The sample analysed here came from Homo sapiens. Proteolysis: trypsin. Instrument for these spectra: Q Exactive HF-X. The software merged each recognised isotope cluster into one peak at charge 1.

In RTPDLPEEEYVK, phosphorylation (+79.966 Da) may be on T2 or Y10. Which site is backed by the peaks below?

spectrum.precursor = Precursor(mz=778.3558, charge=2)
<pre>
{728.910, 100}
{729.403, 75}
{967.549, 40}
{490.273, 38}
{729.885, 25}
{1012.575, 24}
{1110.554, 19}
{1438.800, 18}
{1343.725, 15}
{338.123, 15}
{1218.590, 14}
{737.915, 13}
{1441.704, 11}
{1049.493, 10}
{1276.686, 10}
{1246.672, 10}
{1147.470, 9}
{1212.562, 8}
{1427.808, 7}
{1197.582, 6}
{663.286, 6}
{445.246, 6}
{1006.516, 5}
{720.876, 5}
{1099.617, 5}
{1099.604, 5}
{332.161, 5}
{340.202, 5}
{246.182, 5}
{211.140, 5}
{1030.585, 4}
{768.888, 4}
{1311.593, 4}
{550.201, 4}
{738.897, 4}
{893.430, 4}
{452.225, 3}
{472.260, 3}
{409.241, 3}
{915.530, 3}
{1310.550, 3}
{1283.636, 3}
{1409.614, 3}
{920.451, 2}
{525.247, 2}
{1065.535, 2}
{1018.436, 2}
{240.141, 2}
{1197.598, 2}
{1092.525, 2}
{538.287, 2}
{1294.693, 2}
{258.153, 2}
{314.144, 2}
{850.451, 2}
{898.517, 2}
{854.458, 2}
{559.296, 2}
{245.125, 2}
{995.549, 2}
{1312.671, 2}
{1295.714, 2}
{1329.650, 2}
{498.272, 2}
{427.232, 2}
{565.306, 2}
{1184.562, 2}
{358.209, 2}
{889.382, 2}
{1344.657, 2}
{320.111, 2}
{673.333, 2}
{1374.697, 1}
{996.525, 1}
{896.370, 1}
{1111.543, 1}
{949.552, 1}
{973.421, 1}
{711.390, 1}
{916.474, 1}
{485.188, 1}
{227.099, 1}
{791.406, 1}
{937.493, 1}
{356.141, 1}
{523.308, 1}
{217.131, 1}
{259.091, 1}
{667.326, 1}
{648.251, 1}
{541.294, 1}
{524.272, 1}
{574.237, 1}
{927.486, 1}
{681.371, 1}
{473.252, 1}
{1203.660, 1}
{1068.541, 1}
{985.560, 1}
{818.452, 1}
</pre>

The peptide is RT(ph)PDLPEEEYVK, with the modification on T2. The ion evidence from b2 at 338.123, b9 at 1147.470 and y10 at 1218.590 matches a modified T2 and not a modification on Y10.

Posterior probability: 99%
Labelled peaks:
  338.123 b2
  1218.590 y10
  1049.493 b9-H3PO4
  1147.470 b9
  1212.562 b10-H3PO4
  663.286 b5
  1006.516 y8
  246.182 y2
  550.201 b4
  893.430 y7
  452.225 b4-H3PO4
  409.241 y3
  1310.550 b10
  1409.614 b11
  920.451 b8-H3PO4
  525.247 b9-H3PO4++
  1018.436 b8
  240.141 b2-H3PO4
  538.287 y4
  565.306 b5-H3PO4
  889.382 b7
  320.111 b2-H2O
  791.406 b7-H3PO4
  667.326 y5
  574.237 b9++